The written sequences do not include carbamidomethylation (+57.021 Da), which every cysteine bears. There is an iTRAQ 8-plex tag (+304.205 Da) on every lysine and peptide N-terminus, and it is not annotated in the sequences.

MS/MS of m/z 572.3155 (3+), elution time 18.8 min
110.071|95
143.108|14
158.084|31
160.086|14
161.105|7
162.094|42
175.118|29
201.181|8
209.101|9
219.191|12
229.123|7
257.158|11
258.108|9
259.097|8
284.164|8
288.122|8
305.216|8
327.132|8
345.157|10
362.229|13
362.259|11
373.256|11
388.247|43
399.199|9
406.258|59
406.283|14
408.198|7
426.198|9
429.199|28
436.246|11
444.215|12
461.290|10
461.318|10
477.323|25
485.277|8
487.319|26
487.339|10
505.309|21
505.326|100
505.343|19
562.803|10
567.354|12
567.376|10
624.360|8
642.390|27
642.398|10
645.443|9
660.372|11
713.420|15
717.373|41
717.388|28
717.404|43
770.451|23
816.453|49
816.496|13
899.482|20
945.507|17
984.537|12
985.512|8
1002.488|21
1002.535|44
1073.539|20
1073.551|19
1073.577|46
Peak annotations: 505.326: b2, 110.071: immonium H, 406.258: b1, 816.453: y8, 1002.535: y10, 175.118: y1, 717.388: y7, 642.390: b3, 487.319: b2-H2O, 770.451: b5, 899.482: b6, 1073.551: y11, 945.507: y9, 713.420: b4, 257.158: y2-NH3, 373.256: y3, 660.372: y6, 562.803: b9-H2O++, 209.101: internal HA, 258.108: internal AGE, 485.277: y4-NH3, 985.512: y10-NH3
ID: TVHAGEVGSAEVVR
Reliability: 0.99
Modified residues: only the fixed ones
Formula: C66[13C]7H123N22[15N]O24
Theoretical neutral mass: 1713.9317 Da
Backbone bonds with an ion: 10 of 13
Organism: Felis catus
Neutral mass: 1713.925 Da
Stretches of unproven order: S9-E11

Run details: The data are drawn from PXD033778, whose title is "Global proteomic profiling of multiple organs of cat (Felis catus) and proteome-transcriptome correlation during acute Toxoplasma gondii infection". The sample material stems from Felis catus. The proteins underwent trypsin digestion. Data were collected on TripleTOF 5600.